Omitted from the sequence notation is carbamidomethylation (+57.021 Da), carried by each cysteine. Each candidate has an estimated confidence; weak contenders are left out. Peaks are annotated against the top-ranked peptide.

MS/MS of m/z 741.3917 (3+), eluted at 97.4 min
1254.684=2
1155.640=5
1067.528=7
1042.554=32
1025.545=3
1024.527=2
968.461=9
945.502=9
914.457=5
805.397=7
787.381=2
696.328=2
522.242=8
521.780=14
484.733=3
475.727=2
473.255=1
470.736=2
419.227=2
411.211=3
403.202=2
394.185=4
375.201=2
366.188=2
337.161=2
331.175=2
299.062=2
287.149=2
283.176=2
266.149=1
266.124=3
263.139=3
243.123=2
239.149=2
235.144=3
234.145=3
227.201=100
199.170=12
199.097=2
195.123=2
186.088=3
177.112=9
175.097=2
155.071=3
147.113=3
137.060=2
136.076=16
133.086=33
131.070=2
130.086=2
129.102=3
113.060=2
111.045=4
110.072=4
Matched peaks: 147.113: y1, 234.145: y2, 945.502: y8, 473.255: y8²⁺, 1042.554: y9, 521.780: y9²⁺, 1155.640: y10, 186.088: b2, 394.185: b4, 522.242: b5, 805.397: b8, 403.202: b8²⁺, 968.461: b9, 484.733: b9²⁺, 1067.528: b10, 129.102: y1-H2O, 130.086: y1-NH3, 787.381: b8-H2O, 475.727: b9-H2O²⁺, 366.188: a4, 337.161: int QAH, 696.328: int PPSREE, 110.072: H immonium, 136.076: Y immonium
Top candidate: GQAHQPSVYVLPPSREELSK (confidence 0.99)
PTMs: none
Formula: C98H156N28O31
Precursor error: +1.9 ppm
Explained intensity: 40%
Order taken from the database: G1-Q2, A3-H4, P6-V8, P13-L18

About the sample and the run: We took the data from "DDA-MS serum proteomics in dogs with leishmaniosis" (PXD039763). The analysed material came from Canis lupus familiaris. Sample conditions: material: serum; extract: SCX elution 100 mM NH4HCO3. Protein cleavage by trypsin. Instrument = Q Exactive.